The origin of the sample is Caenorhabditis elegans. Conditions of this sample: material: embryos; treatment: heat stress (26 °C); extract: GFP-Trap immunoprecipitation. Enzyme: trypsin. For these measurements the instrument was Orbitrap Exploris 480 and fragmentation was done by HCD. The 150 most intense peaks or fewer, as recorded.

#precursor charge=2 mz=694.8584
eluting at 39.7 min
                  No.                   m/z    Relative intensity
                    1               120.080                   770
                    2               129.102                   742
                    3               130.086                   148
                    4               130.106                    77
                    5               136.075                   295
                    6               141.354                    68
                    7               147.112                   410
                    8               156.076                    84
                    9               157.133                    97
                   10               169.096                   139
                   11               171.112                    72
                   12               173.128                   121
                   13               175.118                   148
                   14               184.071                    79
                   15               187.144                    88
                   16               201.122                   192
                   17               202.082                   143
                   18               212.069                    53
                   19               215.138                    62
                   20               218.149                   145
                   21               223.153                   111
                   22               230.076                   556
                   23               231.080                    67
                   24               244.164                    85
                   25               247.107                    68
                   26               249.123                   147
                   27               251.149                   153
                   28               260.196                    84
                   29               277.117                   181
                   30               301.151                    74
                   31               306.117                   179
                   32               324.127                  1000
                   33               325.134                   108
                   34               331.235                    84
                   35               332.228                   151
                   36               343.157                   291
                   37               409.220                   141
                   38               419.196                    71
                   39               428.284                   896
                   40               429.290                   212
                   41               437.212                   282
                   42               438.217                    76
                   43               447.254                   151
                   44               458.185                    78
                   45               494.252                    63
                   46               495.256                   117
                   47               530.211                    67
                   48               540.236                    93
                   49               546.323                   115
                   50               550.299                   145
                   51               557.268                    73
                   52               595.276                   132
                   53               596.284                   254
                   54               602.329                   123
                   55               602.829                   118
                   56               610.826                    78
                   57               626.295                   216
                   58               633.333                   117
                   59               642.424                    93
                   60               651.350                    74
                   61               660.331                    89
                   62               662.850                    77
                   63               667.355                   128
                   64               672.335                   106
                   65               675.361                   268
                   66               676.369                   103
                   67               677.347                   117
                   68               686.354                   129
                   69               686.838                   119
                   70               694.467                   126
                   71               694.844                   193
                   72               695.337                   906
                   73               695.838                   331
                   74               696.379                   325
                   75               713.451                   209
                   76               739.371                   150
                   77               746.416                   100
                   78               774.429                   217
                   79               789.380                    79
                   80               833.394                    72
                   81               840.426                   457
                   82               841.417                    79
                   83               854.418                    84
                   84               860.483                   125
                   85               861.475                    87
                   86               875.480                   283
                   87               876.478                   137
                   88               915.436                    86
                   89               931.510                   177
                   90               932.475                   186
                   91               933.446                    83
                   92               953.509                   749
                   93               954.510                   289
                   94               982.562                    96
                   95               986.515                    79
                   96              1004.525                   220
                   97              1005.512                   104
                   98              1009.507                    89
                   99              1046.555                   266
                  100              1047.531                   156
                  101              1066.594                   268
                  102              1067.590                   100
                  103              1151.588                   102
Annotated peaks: 129.102 [y1-H2O+], 130.086 [y1-NH3+], 130.106 [y1-H2O+ iso1], 147.112 [y1+], 202.082 [a2+], 212.069 [b2-H2O+], 230.076 [b2+], 231.080 [b2+ iso1], 260.196 [y2+], 331.235 [y3+], 343.157 [b3+], 428.284 [y4+], 429.290 [y4+ iso1], 458.185 [b4+], 642.424 [y6+], 686.354 [prec-NH3++], 713.451 [y7+], 860.483 [y8+], 931.510 [y9+], 1046.555 [y10+]
Match: NDLDAM(+15.99)ATIPALK (prob. 0.99)
Calculated mass: 1387.7017 Da
Share of listed intensity explained: 25%
From protein: Exonuclease mut-7 (mut-7, P34607)
Order taken from the database: N1-D2, T8-I9